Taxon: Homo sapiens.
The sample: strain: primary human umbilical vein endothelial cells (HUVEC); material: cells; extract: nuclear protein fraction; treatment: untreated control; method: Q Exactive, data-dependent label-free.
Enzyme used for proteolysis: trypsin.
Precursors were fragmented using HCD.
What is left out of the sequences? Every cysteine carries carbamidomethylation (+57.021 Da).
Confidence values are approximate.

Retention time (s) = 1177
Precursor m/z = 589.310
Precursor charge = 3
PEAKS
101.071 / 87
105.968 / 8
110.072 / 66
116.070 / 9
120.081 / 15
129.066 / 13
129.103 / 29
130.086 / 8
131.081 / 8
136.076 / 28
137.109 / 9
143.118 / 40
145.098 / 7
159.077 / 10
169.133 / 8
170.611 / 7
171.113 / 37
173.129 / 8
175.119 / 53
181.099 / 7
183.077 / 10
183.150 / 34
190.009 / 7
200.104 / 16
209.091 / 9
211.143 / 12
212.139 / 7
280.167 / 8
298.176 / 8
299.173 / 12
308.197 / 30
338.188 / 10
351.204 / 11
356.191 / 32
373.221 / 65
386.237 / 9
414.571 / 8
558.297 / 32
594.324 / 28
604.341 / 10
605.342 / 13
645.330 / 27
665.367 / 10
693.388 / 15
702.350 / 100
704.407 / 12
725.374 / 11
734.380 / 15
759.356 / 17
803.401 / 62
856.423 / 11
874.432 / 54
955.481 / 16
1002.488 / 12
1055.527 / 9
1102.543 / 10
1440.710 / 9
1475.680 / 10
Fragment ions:
| m/z | ion |
|---|---|
| 175.119 | y1 |
| 373.221 | y3 |
| 558.297 | y5 |
| 645.330 | y6 |
| 702.350 | y7 |
| 803.401 | y8 |
| 874.432 | y9 |
| 1002.488 | y10 |
| 734.380 | y15++ |
| 171.113 | b2 |
| 299.173 | b3 |
| 693.388 | b7 |
| 356.191 | y3-NH3 |
| 856.423 | y9-H2O |
| 1055.527 | y11-H2O |
| 725.374 | y15-H2O++ |
| 143.118 | a2 |
| 131.081 | int(SA-CO) |
| 159.077 | int(SA) |
| 183.150 | int(PL-CO) |
| 200.104 | int(AQ) |
| 211.143 | int(PL) |
| 280.167 | int(PLS-H2O) |
| 298.176 | int(PLS) |
| 308.197 | int(PPL) |
| 594.324 | int(PPLSAQ) |
| 101.071 | imm(Q) |
What it could be:
#1 VAQPPLSAQATGSGQPTR 0.99
Mods: none | Formula: C74H124N24O26 | Calculated monoisotopic mass: 1764.9119 Da | Matched intensity: 68% | Residues whose order the peaks leave open: V1-A2, P4-S7, G14-Q15, P16-T17